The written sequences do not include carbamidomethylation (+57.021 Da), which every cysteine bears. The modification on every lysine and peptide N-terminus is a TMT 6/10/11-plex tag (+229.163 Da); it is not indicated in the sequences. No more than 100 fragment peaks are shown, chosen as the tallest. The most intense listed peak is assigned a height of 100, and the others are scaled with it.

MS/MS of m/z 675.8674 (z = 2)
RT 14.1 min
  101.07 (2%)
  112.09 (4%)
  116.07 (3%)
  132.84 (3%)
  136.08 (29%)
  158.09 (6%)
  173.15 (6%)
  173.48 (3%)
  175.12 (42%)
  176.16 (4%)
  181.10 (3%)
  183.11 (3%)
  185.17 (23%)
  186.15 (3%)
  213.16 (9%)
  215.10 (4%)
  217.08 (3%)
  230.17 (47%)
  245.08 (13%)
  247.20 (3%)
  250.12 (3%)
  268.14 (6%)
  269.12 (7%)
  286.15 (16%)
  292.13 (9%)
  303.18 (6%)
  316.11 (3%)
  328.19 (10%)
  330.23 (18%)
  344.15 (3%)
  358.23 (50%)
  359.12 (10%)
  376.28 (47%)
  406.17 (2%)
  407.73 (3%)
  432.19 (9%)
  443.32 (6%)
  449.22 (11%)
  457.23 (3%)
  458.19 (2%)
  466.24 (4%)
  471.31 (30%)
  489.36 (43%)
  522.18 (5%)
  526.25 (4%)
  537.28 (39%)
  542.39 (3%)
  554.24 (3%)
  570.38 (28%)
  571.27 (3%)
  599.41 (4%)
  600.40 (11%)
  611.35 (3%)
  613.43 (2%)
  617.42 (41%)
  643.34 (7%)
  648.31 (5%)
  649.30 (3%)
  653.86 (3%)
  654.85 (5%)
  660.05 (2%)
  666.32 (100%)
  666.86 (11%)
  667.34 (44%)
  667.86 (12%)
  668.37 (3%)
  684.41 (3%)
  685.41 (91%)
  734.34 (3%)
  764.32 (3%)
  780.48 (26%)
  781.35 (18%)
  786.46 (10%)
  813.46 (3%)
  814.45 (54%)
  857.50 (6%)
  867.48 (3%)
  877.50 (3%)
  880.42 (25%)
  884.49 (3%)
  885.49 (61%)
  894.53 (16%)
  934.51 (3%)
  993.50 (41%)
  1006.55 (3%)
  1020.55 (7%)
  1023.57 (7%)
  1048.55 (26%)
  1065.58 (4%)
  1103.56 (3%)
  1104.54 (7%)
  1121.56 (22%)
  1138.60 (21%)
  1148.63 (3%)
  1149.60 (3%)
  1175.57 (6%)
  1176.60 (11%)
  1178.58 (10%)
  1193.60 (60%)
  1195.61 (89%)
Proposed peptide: QLVDEAYQR, 99%
Theoretical neutral mass: 1349.7142 Da
Explained intensity: 59%
Bond coverage: 8 of 8
Source protein: PPM-type phosphatase domain-containing protein (CHLRE_01g030200v5, A8HQG8)
Residues: 394-402
Protein's organism: Chlamydomonas reinhardtii
Ion assignments:
- 101.07: immonium Q
- 112.09: immonium R-NH3
- 136.08: immonium Y
- 158.09: y1-NH3
- 175.12: y1
- 185.17: int(LV-CO)
- 213.16: int(LV)
- 215.10: int(VD)
- 217.08: int(DE-CO)
- 230.17: tag ion
- 245.08: int(DE)
- 286.15: y2-NH3
- 292.13: int(YQ)
- 303.18: y2
- 316.11: int(DEA)
- 328.19: int(LVD)
- 330.23: a1
- 344.15: int(VDE)
- 358.23: b1
- 443.32: a2
- 449.22: y3-NH3
- 457.23: int(LVDE)
- 466.24: y3
- 471.31: b2
- 537.28: y4
- 542.39: a3
- 570.38: b3
- 648.31: y5-H2O
- 649.30: y5-NH3
- 666.32: y5
- 666.86: precursor-H2O++
- 685.41: b4
- 764.32: y6-NH3
- 781.35: y6
- 786.46: a5
- 814.45: b5
- 857.50: a6
- 867.48: b6-H2O
- 880.42: y7
- 885.49: b6
- 993.50: y8
- 1020.55: a7
- 1048.55: b7

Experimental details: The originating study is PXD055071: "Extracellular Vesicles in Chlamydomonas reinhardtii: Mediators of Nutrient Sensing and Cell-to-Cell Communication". The sample material stems from Chlamydomonas reinhardtii. Peptides were generated by digestion with trypsin. Fragmentation by HCD; spectra measured on Orbitrap Fusion.